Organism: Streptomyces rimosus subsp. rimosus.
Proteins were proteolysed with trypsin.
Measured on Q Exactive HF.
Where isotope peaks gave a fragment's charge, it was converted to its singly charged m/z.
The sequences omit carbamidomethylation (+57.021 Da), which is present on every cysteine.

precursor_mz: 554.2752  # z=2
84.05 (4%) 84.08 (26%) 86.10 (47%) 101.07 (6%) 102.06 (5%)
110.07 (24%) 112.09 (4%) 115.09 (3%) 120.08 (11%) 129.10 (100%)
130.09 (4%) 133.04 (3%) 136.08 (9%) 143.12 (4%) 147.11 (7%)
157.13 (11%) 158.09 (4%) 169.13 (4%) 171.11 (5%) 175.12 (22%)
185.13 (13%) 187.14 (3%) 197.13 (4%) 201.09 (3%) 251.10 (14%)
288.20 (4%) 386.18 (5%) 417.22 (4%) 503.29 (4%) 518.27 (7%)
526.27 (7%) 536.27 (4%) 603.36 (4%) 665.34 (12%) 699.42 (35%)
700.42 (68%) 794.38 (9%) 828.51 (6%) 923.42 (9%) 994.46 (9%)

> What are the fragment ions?
84.05 → immonium E-18
86.10 → immonium L/I
101.07 → immonium Q
102.06 → immonium E
112.09 → immonium R-17
120.08 → immonium F
157.13 → a2
158.09 → y1-17
175.12 → y1
185.13 → b2
417.22 → y4
518.27 → y5
665.34 → y6
794.38 → y7
923.42 → y8
994.46 → y9

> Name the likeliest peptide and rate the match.
IAEEFTGQGR
Estimated confidence: confident
Alternative assignments: none found